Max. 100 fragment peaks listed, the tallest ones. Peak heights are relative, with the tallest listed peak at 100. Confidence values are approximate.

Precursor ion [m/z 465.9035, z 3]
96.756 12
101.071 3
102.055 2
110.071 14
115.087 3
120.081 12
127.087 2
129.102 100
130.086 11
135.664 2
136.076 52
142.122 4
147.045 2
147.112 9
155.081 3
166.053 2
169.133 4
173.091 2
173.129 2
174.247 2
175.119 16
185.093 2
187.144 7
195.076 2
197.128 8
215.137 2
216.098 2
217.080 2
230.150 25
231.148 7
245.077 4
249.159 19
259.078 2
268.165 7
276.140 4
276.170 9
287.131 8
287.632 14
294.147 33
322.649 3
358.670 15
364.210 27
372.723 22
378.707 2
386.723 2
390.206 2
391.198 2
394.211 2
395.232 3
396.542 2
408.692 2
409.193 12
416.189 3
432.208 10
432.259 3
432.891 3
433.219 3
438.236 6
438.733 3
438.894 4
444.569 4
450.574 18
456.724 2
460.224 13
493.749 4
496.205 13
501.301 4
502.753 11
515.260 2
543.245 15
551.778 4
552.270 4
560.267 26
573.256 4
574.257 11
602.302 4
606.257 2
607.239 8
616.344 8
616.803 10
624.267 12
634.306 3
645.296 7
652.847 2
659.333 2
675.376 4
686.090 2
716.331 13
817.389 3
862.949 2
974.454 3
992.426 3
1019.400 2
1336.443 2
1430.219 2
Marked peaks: 147.112 [y1+], 294.147 [y2+], 496.205 [y4+], 624.267 [y5+], 992.426 [y9+], 634.306 [y11++], 276.170 [b2+], 386.723 [b7++], 551.778 [b10++], 129.102 [y1-H2O+], 130.086 [y1-NH3+], 230.150 [y2-CH4SO+], 432.208 [y4-CH4SO+], 560.267 [y5-CH4SO+], 606.257 [y5-H2O+], 607.239 [y5-NH3+], 659.333 [y6-CH4SO+], 602.302 [y11-CH4SO++], 444.569 [precursor-CH4SO+++], 460.224 [precursor-NH3+++], 101.071 [immonium Q], 120.081 [immonium F]
Interpretation: KFKDGPVQSDM[Oxidation]K - 0.99
Modified residues: oxidation on M11
Theoretical neutral mass: 1394.6864 Da
Precursor error: +1.6 ppm
Bonds covered: 7 of 11
Measured neutral mass: 1394.689 Da

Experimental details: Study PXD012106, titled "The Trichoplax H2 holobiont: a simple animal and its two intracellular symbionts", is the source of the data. The sample was obtained from Trichoplax sp. H2. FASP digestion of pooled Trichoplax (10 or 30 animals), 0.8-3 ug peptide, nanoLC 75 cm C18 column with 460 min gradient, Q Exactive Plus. Experimental condition: material: whole animals. Peptides were generated by digestion with trypsin. Fragmentation mode: HCD.